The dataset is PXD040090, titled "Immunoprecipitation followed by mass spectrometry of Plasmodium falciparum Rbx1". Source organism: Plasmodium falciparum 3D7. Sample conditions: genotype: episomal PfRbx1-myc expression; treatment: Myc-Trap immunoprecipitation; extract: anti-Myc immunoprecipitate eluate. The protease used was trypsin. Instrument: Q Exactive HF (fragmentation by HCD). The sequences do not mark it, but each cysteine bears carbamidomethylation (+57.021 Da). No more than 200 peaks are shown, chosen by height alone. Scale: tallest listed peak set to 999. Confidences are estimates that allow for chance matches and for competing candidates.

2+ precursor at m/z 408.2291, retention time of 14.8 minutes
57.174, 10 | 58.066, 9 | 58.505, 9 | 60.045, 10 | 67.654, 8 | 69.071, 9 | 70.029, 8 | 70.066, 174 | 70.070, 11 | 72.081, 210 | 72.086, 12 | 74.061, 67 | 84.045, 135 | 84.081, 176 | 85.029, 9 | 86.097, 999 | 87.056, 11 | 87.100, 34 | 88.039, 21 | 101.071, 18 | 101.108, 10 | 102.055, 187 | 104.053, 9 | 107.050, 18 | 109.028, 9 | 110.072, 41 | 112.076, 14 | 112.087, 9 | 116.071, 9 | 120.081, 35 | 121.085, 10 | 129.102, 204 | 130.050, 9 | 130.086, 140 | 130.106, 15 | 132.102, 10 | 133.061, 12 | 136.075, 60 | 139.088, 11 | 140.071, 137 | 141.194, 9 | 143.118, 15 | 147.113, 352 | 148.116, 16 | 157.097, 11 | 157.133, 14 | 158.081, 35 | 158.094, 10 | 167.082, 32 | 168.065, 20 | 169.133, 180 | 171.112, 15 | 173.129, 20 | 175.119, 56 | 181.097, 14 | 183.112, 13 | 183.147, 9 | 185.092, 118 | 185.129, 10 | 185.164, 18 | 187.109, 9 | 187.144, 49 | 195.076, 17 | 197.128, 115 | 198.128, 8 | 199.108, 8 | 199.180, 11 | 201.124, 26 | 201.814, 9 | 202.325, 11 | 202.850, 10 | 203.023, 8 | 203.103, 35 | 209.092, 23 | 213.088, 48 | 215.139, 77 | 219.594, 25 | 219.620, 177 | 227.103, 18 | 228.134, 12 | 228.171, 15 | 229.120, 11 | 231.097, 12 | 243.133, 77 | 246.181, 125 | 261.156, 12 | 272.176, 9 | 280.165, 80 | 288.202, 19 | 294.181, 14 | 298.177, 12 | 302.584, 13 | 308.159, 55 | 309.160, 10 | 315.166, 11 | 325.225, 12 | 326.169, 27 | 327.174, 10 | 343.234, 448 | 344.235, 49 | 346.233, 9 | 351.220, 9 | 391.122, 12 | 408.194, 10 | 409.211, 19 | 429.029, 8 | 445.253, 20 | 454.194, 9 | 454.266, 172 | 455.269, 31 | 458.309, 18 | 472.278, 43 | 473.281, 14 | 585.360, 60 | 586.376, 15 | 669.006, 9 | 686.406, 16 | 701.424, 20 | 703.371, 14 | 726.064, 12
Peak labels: 70.066 P immonium | 72.081 V immonium | 74.061 T immonium | 84.045 E-18 immonium | 84.081 K-17 immonium | 86.097 L/I immonium | 87.100 L/I immonium+i | 101.108 K immonium | 102.055 a1 | 129.102 y1-18 | 130.086 y1-17 | 130.106 y1-18+i | 147.113 y1 | 148.116 y1+i | 169.133 int. PV-28 | 187.144 int. TL-28 | 197.128 int. PV | 199.108 int. EP-28 | 203.103 a2 | 209.092 int. EP-18 | 213.088 b2-18 | 215.139 int. TL | 227.103 int. EP | 228.171 y2-18 | 231.097 b2 | 243.133 int. LE | 246.181 y2 | 325.225 y3-18 | 326.169 b3-18 | 327.174 b3-18+i | 343.234 y3 | 344.235 y3+i | 454.266 y4-18 | 455.269 y4-18+i | 472.278 y4 | 473.281 y4+i | 585.360 y5 | 686.406 y6
What it could be:
1. ETLEPVK, probability 0.99
Modified residues: none
Chemical formula: C36H62N8O13
Precursor mass error: +0.0 ppm
Explained intensity: 72%
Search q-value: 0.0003
Order not shown by the fragments: none